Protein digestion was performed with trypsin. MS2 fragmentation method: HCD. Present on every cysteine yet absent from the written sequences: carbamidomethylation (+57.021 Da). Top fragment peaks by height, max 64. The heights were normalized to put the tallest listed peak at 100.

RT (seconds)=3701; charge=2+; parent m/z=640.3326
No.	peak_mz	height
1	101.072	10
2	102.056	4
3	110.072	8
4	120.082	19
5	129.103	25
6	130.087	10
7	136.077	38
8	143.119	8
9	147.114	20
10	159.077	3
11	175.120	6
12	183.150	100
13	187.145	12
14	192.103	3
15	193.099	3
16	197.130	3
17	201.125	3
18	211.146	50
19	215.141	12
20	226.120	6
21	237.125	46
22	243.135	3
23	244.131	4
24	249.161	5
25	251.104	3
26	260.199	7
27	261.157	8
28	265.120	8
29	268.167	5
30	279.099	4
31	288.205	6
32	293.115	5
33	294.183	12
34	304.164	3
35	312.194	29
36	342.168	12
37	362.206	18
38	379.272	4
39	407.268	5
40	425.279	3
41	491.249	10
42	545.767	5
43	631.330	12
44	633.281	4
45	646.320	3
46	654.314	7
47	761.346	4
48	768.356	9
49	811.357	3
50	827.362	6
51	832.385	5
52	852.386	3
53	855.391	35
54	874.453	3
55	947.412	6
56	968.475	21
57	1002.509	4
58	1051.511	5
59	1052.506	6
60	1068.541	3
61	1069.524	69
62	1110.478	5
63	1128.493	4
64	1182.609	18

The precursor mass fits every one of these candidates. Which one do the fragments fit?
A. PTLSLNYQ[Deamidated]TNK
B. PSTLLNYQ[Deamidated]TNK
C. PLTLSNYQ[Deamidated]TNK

Select C (PLTLSNYQ[Deamidated]TNK).

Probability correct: 99%
Fragment ions:
129.103 y1-H2O+
130.087 y1-NH3+
136.077 imm(Y)
147.114 y1+
183.150 a2+
187.145 internal-LT-CO
197.130 internal-LT-H2O
201.125 internal-LS
211.146 b2+
215.141 internal-LT
244.131 y2-NH3+
261.157 y2+
265.120 internal-YQ[Deamidated]-CO
293.115 internal-YQ[Deamidated]
294.183 b3-H2O+
312.194 b3+
362.206 y3+
407.268 b4-H2O+
425.279 b4+
491.249 y4+
631.330 prec-H2O++
654.314 y5+
768.356 y6+
855.391 y7+
968.475 y8+
1051.511 y9-H2O+
1052.506 y9-NH3+
1069.524 y9+
1182.609 y10+